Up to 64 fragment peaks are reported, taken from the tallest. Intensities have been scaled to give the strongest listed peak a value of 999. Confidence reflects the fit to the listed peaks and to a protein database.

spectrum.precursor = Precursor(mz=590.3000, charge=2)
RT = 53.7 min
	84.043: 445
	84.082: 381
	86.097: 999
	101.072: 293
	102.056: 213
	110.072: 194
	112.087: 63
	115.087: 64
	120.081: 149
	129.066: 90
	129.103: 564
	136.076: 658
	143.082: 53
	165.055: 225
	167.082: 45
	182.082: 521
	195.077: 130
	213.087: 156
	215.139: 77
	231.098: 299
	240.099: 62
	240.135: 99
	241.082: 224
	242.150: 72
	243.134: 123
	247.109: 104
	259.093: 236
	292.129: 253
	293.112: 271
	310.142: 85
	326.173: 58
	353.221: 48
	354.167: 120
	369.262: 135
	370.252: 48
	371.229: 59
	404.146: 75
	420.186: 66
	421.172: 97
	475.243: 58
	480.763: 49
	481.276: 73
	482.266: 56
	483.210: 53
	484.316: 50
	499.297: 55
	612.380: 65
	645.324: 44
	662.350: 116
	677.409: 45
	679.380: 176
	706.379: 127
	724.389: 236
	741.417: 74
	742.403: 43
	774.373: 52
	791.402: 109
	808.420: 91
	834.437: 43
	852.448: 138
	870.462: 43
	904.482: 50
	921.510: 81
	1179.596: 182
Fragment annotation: 182.082 y1; 310.142 y2; 679.380 y5; 808.420 y6; 921.510 y7; 259.093 b2; 742.403 b6; 870.462 b7; 292.129 y2-18; 293.112 y2-17; 420.186 y3-18; 421.172 y3-17; 662.350 y5-17; 791.402 y6-17; 904.482 y7-17; 241.082 b2-18; 354.167 b3-18; 483.210 b4-18; 724.389 b6-18; 852.448 b7-18; 102.056 a1; 231.098 a2; 1179.596 parent; 215.139 internal EL-28; 242.150 internal LQ; 243.134 internal EL; 353.221 internal LEK-18; 371.229 internal LEK; 484.316 internal LEKL; 84.043 immonium E-18; 84.082 immonium K-17; 86.097 immonium L/I; 101.072 immonium Q; 136.076 immonium Y
Candidate: EELEKLQQY (0.99)
Modifications: none | Chemical formula: C52H82N12O19 | Error: +3.0 ppm | Protein: Targeting protein for Xklp2 (TPX2, Q9ULW0) | Protein positions: 392-400 | Protein's organism: Homo sapiens | Order taken from the database: K5-L6

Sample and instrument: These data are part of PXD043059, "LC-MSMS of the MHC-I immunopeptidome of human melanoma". This one is from Homo sapiens. Tissue or cell lysis in CHAPS buffer, MHC I immunoprecipitation with W6/32 antibody beads, acid elution, C18 stage-tip peptide isolation; nanoLC-MS/MS on Orbitrap (Q Exactive HF / HF-X), positive mode, data-dependent acquisition. The sample: extract: MHC class I immunoprecipitated peptides. Enzyme: none (no digestion step).